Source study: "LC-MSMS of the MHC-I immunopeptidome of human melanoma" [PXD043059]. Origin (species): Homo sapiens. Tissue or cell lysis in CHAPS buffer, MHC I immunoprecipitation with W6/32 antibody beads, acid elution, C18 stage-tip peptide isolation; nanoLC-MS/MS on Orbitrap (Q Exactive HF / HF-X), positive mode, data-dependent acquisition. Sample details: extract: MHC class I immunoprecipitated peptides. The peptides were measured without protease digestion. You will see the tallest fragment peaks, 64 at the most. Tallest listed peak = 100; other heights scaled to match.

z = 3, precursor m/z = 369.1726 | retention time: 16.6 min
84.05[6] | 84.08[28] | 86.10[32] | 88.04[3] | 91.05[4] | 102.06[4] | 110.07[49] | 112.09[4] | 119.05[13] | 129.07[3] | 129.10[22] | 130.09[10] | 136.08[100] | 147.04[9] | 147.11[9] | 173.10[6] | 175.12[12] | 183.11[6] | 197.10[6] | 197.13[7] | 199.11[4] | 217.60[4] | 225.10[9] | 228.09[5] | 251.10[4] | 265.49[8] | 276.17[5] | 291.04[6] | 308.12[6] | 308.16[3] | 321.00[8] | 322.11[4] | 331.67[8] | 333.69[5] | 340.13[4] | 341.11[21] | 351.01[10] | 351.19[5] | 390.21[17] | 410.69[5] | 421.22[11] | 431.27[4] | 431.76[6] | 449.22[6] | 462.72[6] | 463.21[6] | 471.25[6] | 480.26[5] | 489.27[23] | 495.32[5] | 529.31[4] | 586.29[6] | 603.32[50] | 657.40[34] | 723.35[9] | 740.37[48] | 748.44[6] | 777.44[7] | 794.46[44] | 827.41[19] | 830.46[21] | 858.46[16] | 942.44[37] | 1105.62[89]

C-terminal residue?
Arginine, symbol R.

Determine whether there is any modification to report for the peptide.
No.

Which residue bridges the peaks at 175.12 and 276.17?
It works out to 101.05, which fits threonine (T) (residue mass 101.05).

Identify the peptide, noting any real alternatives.
YDSHNVNTR
Assignment confidence: high, 99%

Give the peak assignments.
- 88.04: imm(D)
- 110.07: imm(H)
- 112.09: imm(R-NH3)
- 136.08: imm(Y)
- 175.12: y1
- 197.10: SH-CO internal
- 225.10: SH internal
- 251.10: a2
- 276.17: y2
- 322.11: DSH-H2O internal
- 340.13: DSH internal
- 390.21: y3
- 462.72: y8-H2O++
- 463.21: y8-NH3++
- 489.27: y4
- 586.29: y5-NH3
- 603.32: y5
- 723.35: y6-NH3
- 740.37: y6
- 827.41: y7
- 942.44: y8

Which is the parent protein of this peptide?
Alpha-actinin-4 (ACTN4, O43707), residues 486 to 494.